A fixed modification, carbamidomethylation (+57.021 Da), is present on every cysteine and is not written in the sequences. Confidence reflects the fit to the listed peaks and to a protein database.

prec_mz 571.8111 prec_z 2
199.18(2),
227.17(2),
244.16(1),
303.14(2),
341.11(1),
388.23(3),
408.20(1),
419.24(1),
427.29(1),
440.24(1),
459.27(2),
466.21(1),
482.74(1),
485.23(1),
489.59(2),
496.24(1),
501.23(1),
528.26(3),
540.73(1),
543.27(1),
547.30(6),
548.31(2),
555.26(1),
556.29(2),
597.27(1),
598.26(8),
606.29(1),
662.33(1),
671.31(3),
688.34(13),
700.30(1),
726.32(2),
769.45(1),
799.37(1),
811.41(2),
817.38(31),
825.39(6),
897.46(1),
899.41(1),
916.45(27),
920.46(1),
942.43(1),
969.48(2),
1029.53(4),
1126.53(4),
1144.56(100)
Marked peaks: 388.23 y3 +VNR, 459.27 y4 +A, 688.34 y6 +DN, 817.38 y7 +E, 916.45 y8 +V, 1029.53 y9 +L, 227.17 b2 +LL, 556.29 y5-NH3, 671.31 y6-NH3, 799.37 y7-H2O, 899.41 y8-NH3, 199.18 a2
Peptide candidates:
1. LLVEDNAVNR (prob. 0.99)
Elemental formula: C48H83N15O17
Precursor mass error: -1.3 ppm
Bond coverage: 6 of 9
Protein: histidine kinase (CCNA_02587, A0A0H3CAX2)
Location: 483-492
Species: Caulobacter vibrioides
Termini: one end was not made by the enzyme

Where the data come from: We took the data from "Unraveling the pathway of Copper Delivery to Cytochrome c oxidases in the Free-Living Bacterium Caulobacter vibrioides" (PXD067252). The sample comes from Caulobacter vibrioides NA1000. Experimental condition: strain: NA1000; material: whole cells. Proteolysis was carried out with trypsin. Measured on timsTOF Pro.